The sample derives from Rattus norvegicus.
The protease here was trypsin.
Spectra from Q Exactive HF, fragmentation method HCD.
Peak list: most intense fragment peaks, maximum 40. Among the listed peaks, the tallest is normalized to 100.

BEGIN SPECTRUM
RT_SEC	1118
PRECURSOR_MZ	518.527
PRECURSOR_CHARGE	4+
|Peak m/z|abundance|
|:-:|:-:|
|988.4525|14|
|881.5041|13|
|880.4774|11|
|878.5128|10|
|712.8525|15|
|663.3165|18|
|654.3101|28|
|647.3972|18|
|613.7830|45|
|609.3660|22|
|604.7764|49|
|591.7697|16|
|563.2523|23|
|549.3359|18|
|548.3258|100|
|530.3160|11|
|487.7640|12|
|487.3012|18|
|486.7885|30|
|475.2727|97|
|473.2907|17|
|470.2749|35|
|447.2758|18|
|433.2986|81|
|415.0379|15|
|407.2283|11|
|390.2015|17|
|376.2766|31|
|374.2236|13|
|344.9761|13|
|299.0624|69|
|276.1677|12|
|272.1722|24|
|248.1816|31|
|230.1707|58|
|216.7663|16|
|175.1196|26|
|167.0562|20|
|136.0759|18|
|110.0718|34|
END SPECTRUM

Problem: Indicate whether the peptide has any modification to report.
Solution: Yes, specifically a TMT 6/10/11-plex tag on the N-terminus, carbamidomethylation on C1 and a TMT 6/10/11-plex tag on K16.

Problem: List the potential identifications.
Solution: [TMT6plex]-C[Carbamidomethyl]QGGNNAGHTVVVDGK[TMT6plex] - 99%

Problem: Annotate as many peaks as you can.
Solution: imm H = 110.0718, whole tag = 230.1707, y1 = 376.2766, b1 = 390.2015, y2 = 433.2986, y3-18 = 530.3160, y3 = 548.3258, b9^2 = 563.2523, b10-18^2 = 604.7764, b10^2 = 613.7830, y4 = 647.3972, b11-18^2 = 654.3101, b11^2 = 663.3165, b12^2 = 712.8525, b8 = 988.4525